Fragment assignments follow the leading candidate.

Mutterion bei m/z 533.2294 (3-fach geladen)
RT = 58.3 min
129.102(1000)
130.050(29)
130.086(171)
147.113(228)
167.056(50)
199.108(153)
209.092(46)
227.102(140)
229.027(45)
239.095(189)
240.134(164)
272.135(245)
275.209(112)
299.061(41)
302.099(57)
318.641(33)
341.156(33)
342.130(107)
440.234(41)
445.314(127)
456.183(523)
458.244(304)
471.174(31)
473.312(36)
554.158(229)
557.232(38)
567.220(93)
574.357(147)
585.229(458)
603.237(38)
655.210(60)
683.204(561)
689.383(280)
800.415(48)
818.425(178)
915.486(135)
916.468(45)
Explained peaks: 129.102 [y1-H2O+], 683.204 [b5+], 456.183 [b4-H3PO4+], 585.229 [b5-H3PO4+], 458.244 [y8++], 689.383 [y6+], 272.135 [b2+], 554.158 [b4+], 147.113 [y1+], 818.425 [y7+], 130.086 [y1-NH3+], 199.108 [EP-CO internal], 574.357 [y5+], 227.102 [EP internal], 915.486 [y8+], 445.314 [y4+], 275.209 [y2+], 342.130 [DEP internal], 655.210 [a5+], 302.099 [DEG internal], 800.415 [y7-H2O+], 209.092 [EP-H2O internal], 341.156 [b3-H3PO4+], 471.174 [DEPE internal]
First choice: RDS[+79.9663]DEPEDEGLKK - secure
PTMs: phosphorylation on S3; Calculated monoisotopic mass: 1596.6669 Da; Precursor mass error: -0.3 ppm; Explained intensity: 86%; Cleavages seen: 9 of 12; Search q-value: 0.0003; Protein match: SNU (Yeast Small NUclear ribonucleoprotein associated) homolog (snu-66, O01524); Taxon: Caenorhabditis elegans; Neutral mass: 1596.666 Da

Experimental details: The sample was obtained from Caenorhabditis elegans. Recorded for this sample: material: whole animals, neuronal proteins labelled by TurboID; genotype: pan-neuronal pkc-1(A160E) gain of function; pan-neuronal TurboID; time: young adult; extract: streptavidin-enriched proteins, phosphopeptides. Enzymatic digestion was performed using trypsin. Data were collected with HCD fragmentation on Q Exactive HF.